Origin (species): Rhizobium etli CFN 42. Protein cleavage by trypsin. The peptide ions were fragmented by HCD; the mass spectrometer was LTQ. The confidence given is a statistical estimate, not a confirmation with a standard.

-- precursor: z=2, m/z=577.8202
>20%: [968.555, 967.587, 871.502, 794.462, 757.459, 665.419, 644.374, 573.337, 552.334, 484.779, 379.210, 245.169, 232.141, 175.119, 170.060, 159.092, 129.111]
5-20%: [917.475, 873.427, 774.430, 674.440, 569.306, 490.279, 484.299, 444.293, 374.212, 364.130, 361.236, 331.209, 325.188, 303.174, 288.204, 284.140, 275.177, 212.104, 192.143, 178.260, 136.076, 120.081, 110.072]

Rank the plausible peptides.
{"WPNIAEIVGR": "99%"}

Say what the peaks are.
175.12: y1 | 232.14: y2 | 331.21: y3 | 444.29: y4 | 573.34: y5 | 644.37: y6 | 757.46: y7 | 871.50: y8 | 968.56: y9 | 484.78: y9++ | 284.14: b2 | 569.31: prec-NH3++ | 325.19: PNI internal | 159.09: immonium W

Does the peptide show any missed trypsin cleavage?
Zero missed sites.

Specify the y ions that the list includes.
y1, y2, y3, y4, y5, y6, y7, y8 and y9.

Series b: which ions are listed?
b2.